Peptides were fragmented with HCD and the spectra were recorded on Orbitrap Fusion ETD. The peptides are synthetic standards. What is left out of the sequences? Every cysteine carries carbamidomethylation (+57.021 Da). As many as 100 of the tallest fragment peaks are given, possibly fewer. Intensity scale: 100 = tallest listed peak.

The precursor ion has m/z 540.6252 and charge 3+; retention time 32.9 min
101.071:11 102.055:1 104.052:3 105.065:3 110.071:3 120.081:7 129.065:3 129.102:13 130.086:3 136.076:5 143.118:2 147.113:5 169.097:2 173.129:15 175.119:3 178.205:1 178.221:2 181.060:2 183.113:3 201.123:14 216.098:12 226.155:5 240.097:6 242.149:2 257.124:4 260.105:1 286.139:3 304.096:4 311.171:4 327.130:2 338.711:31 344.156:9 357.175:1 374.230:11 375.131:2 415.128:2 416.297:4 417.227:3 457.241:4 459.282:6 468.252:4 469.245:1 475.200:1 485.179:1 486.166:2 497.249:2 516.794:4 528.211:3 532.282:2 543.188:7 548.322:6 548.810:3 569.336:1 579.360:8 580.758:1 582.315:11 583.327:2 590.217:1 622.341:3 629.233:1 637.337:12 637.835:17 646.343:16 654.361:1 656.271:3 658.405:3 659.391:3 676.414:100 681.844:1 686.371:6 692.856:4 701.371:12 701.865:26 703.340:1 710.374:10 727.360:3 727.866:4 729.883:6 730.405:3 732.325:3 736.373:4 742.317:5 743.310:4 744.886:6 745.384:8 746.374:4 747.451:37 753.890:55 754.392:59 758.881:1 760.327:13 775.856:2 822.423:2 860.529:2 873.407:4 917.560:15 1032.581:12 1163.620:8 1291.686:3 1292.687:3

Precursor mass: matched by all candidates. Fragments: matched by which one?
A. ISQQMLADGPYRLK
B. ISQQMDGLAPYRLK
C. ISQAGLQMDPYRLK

Best fit: B
The b and y ion matches total 16 for A, 22 for B and 13 for C.

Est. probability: 99%
Peak identities: 147.113 = y1 +K | 416.297 = y3 +RL | 579.360 = y4 +Y | 676.414 = y5 +P | 338.711 = y5^2+ | 747.451 = y6 +A | 374.230 = y6^2+ | 860.529 = y7 +L | 917.560 = y8 +G | 459.282 = y8^2+ | 1032.581 = y9 +D | 516.794 = y9^2+ | 1163.620 = y10 +M | 582.315 = y10^2+ | 1291.686 = y11 +Q | 646.343 = y11^2+ | 710.374 = y12^2+ +Q | 753.890 = y13^2+ +S | 201.123 = b2 +IS | 457.241 = b4 +QQ | 760.327 = b7 +MDG | 873.407 = b8 +L | 129.102 = y1-18 | 130.086 = y1-17 | 659.391 = y5-17 | 637.337 = y11-18^2+ | 637.835 = y11-17^2+ | 701.371 = y12-18^2+ | 701.865 = y12-17^2+ | 744.886 = y13-18^2+ | 745.384 = y13-17^2+ | 183.113 = b2-18 | 311.171 = b3-18 | 742.317 = b7-18 | 743.310 = b7-17 | 173.129 = a2 | 732.325 = a7 | 169.097 = AP internal | 216.098 = SQ internal | 242.149 = GLA internal | 257.124 = QQ internal | 260.105 = QM internal | 286.139 = DGL internal | 304.096 = MDG internal | 344.156 = SQQ internal | 357.175 = DGLA internal | 375.131 = QMD internal | 417.227 = PYR internal | 475.200 = SQQM internal | 101.071 = imm Q | 104.052 = imm M | 136.076 = imm Y | 754.392 = y13^2+ isotope | 1292.687 = y11 isotope